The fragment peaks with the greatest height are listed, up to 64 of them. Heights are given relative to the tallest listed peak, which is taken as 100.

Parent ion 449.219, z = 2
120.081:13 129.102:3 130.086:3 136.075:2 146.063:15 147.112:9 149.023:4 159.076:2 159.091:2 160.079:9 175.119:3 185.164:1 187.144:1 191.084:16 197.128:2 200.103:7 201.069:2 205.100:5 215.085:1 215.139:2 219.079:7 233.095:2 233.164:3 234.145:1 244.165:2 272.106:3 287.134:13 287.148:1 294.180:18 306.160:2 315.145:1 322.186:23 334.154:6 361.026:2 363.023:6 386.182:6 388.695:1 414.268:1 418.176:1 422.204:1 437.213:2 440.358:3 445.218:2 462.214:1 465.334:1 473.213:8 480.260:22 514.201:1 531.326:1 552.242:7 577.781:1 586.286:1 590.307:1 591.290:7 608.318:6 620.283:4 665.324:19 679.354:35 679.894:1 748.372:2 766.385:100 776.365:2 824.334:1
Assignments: 147.112 is y1 | 294.180 is y2 | 480.260 is y3 | 608.318 is y4 | 679.354 is y5 | 766.385 is y6 | 219.079 is b2 | 418.176 is b4 | 129.102 is y1-H2O | 130.086 is y1-NH3 | 590.307 is y4-H2O | 591.290 is y4-NH3 | 748.372 is y6-H2O | 201.069 is b2-H2O | 272.106 is b3-H2O | 191.084 is a2 | 159.076 is internal-SA | 200.103 is internal-AQ | 287.134 is internal-SAQ | 287.148 is internal-QW-CO | 306.160 is internal-WF-CO | 315.145 is internal-QW | 334.154 is internal-WF | 386.182 is internal-AQW | 462.214 is internal-QWF | 473.213 is internal-SAQW | 120.081 is imm(F) | 159.091 is imm(W)
Peptide matches:
- MSAQWFK (confidence 0.99)
Chemical formula: C42H60N10O10S | Theoretical neutral mass: 896.4215 Da | Intensity explained: 69% | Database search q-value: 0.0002 | Neutral mass: 896.423 Da | Order taken from the database: none

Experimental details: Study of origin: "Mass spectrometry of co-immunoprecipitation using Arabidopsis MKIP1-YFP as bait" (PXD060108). This sample is of Arabidopsis thaliana origin. Soluble leaf proteins immunoprecipitated with anti-YFP µMACS beads; TCA precipitation, microwave trypsin digestion, optional Phoenix cleanup; nanoAcquity C18 90-min gradient, Q Exactive DDA top12 HCD; MaxQuant. Sample details: strain: Col-0; extract: anti-YFP co-immunoprecipitate. Enzyme: trypsin. For these measurements the instrument was Q Exactive. The peak lists were processed by MaxQuant, which moves fragments of known charge to their 1+ m/z.